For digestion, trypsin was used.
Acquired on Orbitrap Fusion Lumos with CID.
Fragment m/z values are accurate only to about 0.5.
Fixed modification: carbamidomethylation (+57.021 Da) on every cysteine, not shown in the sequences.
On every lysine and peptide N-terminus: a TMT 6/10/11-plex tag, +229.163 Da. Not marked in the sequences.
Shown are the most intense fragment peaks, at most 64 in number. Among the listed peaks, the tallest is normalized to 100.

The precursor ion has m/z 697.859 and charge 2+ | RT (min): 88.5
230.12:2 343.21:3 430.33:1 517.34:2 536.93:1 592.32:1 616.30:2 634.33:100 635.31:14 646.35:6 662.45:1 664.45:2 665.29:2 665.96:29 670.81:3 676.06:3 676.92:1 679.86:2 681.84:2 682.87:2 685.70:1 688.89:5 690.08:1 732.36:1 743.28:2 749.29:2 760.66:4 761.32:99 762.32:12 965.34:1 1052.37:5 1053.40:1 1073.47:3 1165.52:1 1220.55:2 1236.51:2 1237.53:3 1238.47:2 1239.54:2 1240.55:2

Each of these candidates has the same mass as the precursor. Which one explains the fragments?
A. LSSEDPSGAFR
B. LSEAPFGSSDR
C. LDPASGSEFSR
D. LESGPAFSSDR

The answer is LSSEDPSGAFR, option A. Matched b and y ions per candidate: 12 for A, 5 for B, 4 for C and 5 for D.

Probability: 99%
Annotated peaks:
- 343.21: b1
- 616.30: y6-H2O
- 634.33: y6
- 635.31: y6 iso1
- 646.35: b4
- 688.89: parent-H2O 2+
- 743.28: b5-H2O
- 761.32: b5
- 762.32: b5 iso1
- 1052.37: y10
- 1053.40: y10 iso1
- 1073.47: b9
- 1220.55: b10